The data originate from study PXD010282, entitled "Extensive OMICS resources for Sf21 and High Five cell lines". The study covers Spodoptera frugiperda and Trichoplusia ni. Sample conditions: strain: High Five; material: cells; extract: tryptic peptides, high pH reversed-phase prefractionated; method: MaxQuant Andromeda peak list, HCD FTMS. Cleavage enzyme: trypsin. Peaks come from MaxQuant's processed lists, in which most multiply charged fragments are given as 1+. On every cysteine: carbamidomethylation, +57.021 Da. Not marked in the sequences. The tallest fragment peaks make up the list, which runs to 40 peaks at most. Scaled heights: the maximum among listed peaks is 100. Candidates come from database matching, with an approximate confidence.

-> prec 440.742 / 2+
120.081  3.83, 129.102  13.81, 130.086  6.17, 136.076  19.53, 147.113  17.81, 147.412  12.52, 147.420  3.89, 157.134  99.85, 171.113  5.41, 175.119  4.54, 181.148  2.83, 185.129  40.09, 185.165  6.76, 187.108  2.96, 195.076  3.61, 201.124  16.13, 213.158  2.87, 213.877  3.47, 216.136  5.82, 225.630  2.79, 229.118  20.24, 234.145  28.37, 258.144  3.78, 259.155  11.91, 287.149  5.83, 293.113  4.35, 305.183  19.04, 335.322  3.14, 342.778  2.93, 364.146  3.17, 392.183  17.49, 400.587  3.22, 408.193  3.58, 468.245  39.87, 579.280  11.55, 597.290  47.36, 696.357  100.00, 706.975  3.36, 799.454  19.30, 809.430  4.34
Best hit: ALVEYASK
Assignment confidence: high, 99%
Monoisotopic mass: 879.4702 Da
Share of listed intensity explained: 82%
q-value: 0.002
Protein's organism: Trichoplusia ni
Neutral mass: 879.469 Da
Order not shown by the fragments: A1-L2
What each peak is: 129.102 y1-H2O, 130.086 y1-NH3, 136.076 Imm-Y, 147.113 y1, 157.134 a2, 185.129 b2, 185.165 internal LV-CO, 201.124 internal VE-CO, 213.158 internal LV, 216.136 y2-H2O, 229.118 internal VE, 234.145 y2, 293.113 internal EY, 305.183 y3, 392.183 internal VEY, 468.245 y4, 579.280 y5-H2O, 597.290 y5, 696.357 y6